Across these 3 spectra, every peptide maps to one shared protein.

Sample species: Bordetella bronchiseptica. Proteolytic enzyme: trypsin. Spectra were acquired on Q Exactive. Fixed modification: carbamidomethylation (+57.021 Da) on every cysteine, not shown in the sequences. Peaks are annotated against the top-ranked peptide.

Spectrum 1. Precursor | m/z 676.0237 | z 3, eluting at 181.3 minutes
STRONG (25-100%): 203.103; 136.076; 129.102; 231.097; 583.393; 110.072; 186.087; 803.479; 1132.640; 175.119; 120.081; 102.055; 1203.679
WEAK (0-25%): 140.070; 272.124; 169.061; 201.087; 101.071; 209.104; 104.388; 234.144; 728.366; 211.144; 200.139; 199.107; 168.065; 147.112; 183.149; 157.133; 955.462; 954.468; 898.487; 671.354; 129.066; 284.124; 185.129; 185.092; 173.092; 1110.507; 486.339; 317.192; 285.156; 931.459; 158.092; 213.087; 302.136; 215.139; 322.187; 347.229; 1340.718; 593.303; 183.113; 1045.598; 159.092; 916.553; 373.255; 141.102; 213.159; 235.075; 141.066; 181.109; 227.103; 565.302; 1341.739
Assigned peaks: 102.055 [immonium E], 110.072 [immonium H], 136.076 [immonium Y], 157.133 [AL-CO internal], 158.092 [y1-NH3], 173.092 [EA-CO internal], 175.119 [y1], 181.109 [AH-CO internal], 183.149 [PL-CO internal], 185.129 [AL internal], 201.087 [EA internal], 203.103 [a2], 209.104 [AH internal], 211.144 [PL internal], 213.087 [b2-H2O], 213.159 [LV internal], 231.097 [b2], 272.124 [AEA internal], 284.124 [b3-H2O], 302.136 [b3], 322.187 [LAH internal], 373.255 [y3], 486.339 [y4], 583.393 [y5], 803.479 [y7], 898.487 [y17^2+], 916.553 [y8], 1045.598 [y9], 1110.507 [b11], 1132.640 [y10], 1203.679 [y11], 1340.718 [y12]
Ranked matches: {"TEAEALAHASEIGYPLVVR": "99%"}

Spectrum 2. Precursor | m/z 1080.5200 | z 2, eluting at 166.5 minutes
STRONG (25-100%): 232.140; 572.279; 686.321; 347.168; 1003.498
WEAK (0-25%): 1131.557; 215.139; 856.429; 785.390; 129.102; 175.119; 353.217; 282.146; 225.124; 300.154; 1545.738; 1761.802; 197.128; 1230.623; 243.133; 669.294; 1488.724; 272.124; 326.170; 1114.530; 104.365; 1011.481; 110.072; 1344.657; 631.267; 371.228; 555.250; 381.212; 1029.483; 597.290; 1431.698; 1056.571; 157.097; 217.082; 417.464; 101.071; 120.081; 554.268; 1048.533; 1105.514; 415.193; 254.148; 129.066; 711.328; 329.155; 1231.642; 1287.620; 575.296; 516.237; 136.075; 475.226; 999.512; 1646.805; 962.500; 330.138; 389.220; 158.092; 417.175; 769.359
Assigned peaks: 101.071 [immonium Q], 120.081 [immonium F], 129.102 [GV-CO internal], 157.097 [GV internal], 158.092 [y1-NH3], 175.119 [y1], 215.139 [a2], 217.082 [DT internal], 225.124 [b2-H2O], 232.140 [y2], 243.133 [b2], 272.124 [GVD internal], 282.146 [b3-H2O], 300.154 [b3], 329.155 [y3-H2O], 330.138 [y3-NH3], 347.168 [y3], 381.212 [b4-H2O], 475.226 [y4], 555.250 [y5-NH3], 572.279 [y5], 597.290 [b6-H2O], 669.294 [y6-NH3], 686.321 [y6], 711.328 [b8-H2O], 785.390 [y7], 856.429 [y8], 1003.498 [y9], 1011.481 [b11-H2O], 1029.483 [b11], 1114.530 [y10-NH3], 1131.557 [y10], 1230.623 [y11], 1344.657 [y12], 1431.698 [y13], 1488.724 [y14], 1545.738 [y15], 1761.802 [y17]
Ranked matches: {"EIGVDTGGSNVQFAVNPQN(deam)GR": "99%"}

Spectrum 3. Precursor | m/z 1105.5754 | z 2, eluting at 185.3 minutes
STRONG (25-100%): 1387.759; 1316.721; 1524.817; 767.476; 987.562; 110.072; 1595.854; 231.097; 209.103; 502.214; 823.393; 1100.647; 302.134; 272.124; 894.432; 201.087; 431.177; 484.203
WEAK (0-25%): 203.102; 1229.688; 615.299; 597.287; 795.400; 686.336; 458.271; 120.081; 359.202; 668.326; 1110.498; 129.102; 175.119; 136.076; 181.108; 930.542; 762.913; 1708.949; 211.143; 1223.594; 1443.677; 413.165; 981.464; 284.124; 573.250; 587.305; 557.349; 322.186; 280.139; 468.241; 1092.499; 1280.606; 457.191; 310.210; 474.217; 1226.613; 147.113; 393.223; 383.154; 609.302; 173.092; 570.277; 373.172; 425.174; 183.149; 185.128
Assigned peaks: 110.072 [immonium H], 136.076 [immonium Y], 173.092 [EA-CO internal], 181.108 [AH-CO internal], 183.149 [PL-CO internal], 185.128 [AL internal], 201.087 [EA internal], 203.102 [y2], 209.103 [AH internal], 211.143 [PL internal], 231.097 [b2], 272.124 [AEA internal], 280.139 [AHA internal], 284.124 [b3-H2O], 302.134 [b3], 310.210 [PLV internal], 322.186 [LAH internal], 359.202 [y3], 393.223 [ALAH internal], 413.165 [b4-H2O], 431.177 [b4], 458.271 [y4], 474.217 [a5], 484.203 [b5-H2O], 502.214 [b5], 587.305 [a6], 597.287 [b6-H2O], 615.299 [b6], 668.326 [b7-H2O], 686.336 [b7], 762.913 [y14^2+], 767.476 [y7], 795.400 [a8], 823.393 [b8], 894.432 [b9], 930.542 [y8], 981.464 [b10], 987.562 [y9], 1092.499 [b11-H2O], 1100.647 [y10], 1110.498 [b11], 1223.594 [b12], 1229.688 [y11], 1280.606 [b13], 1316.721 [y12], 1387.759 [y13], 1443.677 [b14], 1524.817 [y14], 1595.854 [y15], 1708.949 [y16]
Ranked matches: {"TEAEALAHASEIGYPLVVRPS": "99%"}

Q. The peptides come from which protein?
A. Carbamoyl phosphate synthase large chain (carB, A0ABR4R870).

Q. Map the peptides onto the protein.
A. EIGVDTGGSNVQFAVNPQNGR (281-301), TEAEALAHASEIGYPLVVR (698-716), TEAEALAHASEIGYPLVVRPS (698-718).

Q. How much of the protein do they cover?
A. The peptides cover 42 of the 1080 residues, i.e. 4%.